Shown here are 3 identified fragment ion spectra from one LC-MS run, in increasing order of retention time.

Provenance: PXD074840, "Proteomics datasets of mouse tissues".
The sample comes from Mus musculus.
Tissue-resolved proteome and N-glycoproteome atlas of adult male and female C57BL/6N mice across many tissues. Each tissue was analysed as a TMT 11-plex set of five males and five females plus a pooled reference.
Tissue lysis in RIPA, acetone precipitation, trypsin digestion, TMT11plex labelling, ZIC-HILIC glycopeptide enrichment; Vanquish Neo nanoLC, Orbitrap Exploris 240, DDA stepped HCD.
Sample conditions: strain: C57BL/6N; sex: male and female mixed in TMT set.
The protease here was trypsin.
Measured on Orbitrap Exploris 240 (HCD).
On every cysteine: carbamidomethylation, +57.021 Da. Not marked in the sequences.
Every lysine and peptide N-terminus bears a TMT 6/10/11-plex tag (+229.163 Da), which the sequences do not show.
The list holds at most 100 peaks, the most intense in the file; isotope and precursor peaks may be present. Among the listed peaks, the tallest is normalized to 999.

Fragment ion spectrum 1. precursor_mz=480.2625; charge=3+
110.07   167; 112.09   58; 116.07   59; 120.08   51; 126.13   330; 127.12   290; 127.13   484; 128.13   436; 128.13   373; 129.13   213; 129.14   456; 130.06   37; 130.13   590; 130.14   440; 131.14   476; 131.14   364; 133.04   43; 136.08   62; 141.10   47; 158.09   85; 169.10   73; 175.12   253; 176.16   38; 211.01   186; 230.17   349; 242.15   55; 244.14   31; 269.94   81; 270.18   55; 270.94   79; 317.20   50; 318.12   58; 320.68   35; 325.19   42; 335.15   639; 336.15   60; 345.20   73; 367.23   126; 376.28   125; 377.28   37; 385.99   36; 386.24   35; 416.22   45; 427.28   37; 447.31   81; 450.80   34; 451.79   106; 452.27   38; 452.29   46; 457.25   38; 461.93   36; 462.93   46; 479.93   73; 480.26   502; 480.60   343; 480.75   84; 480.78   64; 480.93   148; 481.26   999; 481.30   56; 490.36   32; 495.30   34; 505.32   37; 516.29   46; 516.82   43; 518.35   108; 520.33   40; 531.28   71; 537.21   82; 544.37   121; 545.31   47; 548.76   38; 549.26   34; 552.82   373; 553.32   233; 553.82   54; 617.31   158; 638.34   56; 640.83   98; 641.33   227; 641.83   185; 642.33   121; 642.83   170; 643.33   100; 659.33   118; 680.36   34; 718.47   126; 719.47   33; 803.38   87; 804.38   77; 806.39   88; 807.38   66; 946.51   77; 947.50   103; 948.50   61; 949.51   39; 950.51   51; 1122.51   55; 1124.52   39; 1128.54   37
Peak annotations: 175.12 y_1 +R, 335.15 y_2 +C, 537.21 y_4 +SD, 548.76 y_7++ +SKD, 451.79 b_4++, 495.30 b_5++ +S, 552.82 b_6++ +D, 158.09 y_1-NH3, 318.12 y_2-NH3, 480.26 precursor+++, 112.09 imm(R-NH3), 133.04 imm(C(cam)), 230.17 intact tag, 126.13 tag reporter, 127.12 tag reporter, 127.13 tag reporter, 128.13 tag reporter, 128.13 tag reporter, 129.13 tag reporter, 129.14 tag reporter, 130.13 tag reporter, 130.14 tag reporter, 131.14 tag reporter, 131.14 tag reporter, 336.15 y_2 13C, 452.29 b_4++ 13C, 480.60 precursor+++ 13C, 480.93 precursor+++ 13C2, 549.26 y_7++ 13C, 553.32 b_6++ 13C, 553.82 b_6++ 13C2
Best match: ISKDSDCR (prob. 99%)
Theoretical neutral mass: 1437.7652 Da
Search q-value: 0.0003
Organism: Mus musculus

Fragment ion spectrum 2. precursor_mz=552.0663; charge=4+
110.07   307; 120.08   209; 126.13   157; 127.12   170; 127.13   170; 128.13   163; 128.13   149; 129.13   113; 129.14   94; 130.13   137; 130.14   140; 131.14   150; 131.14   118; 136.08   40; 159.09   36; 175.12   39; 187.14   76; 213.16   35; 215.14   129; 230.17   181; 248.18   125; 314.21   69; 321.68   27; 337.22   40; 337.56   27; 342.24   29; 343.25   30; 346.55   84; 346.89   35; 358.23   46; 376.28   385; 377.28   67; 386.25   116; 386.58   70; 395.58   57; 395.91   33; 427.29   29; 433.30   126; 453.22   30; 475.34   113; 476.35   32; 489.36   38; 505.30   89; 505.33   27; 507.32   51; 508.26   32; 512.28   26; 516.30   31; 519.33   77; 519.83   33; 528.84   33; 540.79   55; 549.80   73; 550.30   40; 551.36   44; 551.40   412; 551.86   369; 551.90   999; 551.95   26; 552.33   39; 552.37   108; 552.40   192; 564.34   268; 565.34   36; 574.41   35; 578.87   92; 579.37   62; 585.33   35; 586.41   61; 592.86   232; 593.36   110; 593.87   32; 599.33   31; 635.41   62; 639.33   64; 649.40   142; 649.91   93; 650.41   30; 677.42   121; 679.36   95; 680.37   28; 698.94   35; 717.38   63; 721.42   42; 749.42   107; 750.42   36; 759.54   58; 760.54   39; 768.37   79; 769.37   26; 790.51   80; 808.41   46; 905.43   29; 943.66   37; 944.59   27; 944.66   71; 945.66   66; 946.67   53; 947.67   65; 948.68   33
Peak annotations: 376.28 y_1 +K, 475.34 y_2 +V, 574.41 y_3 +V, 585.33 b_3 +AFH, 321.68 b_4++ +G, 549.80 b_10++, 599.33 b_11++ +V, 512.28 b_9-H2O++, 540.79 b_10-H2O++, 110.07 imm(H), 120.08 imm(F), 230.17 intact tag, 126.13 tag reporter, 127.12 tag reporter, 127.13 tag reporter, 128.13 tag reporter, 128.13 tag reporter, 129.13 tag reporter, 129.14 tag reporter, 130.13 tag reporter, 130.14 tag reporter, 131.14 tag reporter, 131.14 tag reporter, 377.28 y_1 13C, 476.35 y_2 13C, 550.30 b_10++ 13C
Best match: AFHGLAGGTGVAFSEVVK (prob. 99%)
Theoretical neutral mass: 2204.2359 Da
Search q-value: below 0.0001
Organism: Mus musculus

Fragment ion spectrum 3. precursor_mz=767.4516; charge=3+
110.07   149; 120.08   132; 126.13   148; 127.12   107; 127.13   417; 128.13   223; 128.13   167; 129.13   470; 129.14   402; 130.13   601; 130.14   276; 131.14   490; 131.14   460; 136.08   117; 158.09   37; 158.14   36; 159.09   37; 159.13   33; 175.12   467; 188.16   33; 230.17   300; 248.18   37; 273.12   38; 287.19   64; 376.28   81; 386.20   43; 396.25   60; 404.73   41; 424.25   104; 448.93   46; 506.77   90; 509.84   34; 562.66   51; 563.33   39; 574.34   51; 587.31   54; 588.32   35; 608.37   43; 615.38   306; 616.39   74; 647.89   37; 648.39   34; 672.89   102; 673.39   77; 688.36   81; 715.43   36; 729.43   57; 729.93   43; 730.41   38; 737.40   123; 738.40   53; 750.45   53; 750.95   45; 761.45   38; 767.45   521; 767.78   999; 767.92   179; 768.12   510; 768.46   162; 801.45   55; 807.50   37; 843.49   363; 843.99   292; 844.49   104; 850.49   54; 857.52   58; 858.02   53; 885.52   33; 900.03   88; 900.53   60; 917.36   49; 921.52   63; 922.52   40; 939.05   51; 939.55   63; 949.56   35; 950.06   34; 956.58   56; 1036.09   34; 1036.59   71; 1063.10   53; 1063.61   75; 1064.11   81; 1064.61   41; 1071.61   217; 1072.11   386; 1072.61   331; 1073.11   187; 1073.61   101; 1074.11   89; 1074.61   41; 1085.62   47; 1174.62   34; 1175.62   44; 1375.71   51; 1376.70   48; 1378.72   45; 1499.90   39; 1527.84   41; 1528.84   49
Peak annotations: 175.12 y_1 +R, 615.38 y_5, 730.41 y_6 +D, 843.49 y_7 +I, 956.58 y_8 +I, 1085.62 y_9 +E, 1499.90 y_11 +GK, 750.45 y_11++, 857.52 y_13++ +TI, 939.05 y_14++ +Y, 287.19 b_1 +G, 424.25 b_2 +H, 587.31 b_3 +Y, 688.36 b_4 +T, 801.45 b_5 +I, 608.37 b_7++ +GK, 672.89 b_8++ +E, 729.43 b_9++ +I, 900.03 b_12++ +IDL, 949.56 b_13++ +V, 158.09 y_1-NH3, 273.12 y_2-NH3, 386.20 y_3-NH3, 396.25 a_2, 761.45 precursor-H2O+++, 767.45 precursor+++, 110.07 imm(H), 136.08 imm(Y), 230.17 intact tag, 126.13 tag reporter, 127.12 tag reporter, 127.13 tag reporter, 128.13 tag reporter, 128.13 tag reporter, 129.13 tag reporter, 129.14 tag reporter, 130.13 tag reporter, 130.14 tag reporter, 131.14 tag reporter, 131.14 tag reporter, 588.32 b_3 13C, 616.39 y_5 13C, 673.39 b_8++ 13C, 729.93 b_9++ 13C, 750.95 y_11++ 13C, 767.78 precursor+++ 13C, 768.12 precursor+++ 13C2, 768.46 precursor+++ 13C3, 844.49 y_7 13C, 858.02 y_13++ 13C, 900.53 b_12++ 13C, 939.55 y_14++ 13C, 950.06 b_13++ 13C
Best match: GHYTIGKEIIDLVLDR (prob. 99%)
Theoretical neutral mass: 2299.3306 Da
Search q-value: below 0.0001